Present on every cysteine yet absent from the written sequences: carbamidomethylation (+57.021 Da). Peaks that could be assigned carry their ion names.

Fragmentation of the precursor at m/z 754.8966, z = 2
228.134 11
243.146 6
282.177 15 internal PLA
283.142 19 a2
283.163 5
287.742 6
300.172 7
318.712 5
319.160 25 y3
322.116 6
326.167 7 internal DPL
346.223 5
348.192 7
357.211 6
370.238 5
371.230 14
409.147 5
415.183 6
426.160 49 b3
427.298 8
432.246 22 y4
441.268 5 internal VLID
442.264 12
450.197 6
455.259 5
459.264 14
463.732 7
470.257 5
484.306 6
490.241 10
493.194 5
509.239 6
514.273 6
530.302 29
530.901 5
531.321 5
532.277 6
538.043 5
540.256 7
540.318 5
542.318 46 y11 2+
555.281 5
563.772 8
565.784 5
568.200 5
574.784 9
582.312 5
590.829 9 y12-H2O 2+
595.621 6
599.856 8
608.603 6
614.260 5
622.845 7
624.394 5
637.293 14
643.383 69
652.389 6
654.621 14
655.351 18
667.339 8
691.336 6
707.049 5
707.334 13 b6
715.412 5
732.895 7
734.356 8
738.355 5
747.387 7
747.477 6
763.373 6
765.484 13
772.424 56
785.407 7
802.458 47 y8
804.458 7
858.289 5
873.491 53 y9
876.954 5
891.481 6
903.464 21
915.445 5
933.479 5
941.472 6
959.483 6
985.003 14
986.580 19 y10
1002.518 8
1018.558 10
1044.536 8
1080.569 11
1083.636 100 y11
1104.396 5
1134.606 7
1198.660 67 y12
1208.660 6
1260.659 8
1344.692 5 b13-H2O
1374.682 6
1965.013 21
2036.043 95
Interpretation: FYDPLAGTVLIDGK
Confidence: near certain
Modifications: none | Calculated monoisotopic mass: 1507.7922 Da | Mass error: -9.0 ppm | Backbone bonds with an ion: 7 of 13 | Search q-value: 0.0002 | Protein match: ATP binding cassette subfamily B member 1 (ABCB1, A0A3Q1MB23) | Taxon: Bos taurus | Precursor neutral mass: 1507.779 Da
Probable co-eluting peptide: NIAVNQLHNSGIVMEIANGLR (3+), giving b2 228.134, y4 459.264, y5 530.302, y6 643.383, y7 772.424, y8 903.464, y18 1965.013, y19 2036.043

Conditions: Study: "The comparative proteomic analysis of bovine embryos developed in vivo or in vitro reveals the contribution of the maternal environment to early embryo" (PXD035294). Material from Bos taurus was analysed. The proteins had been digested by trypsin. These spectra were measured on timsTOF.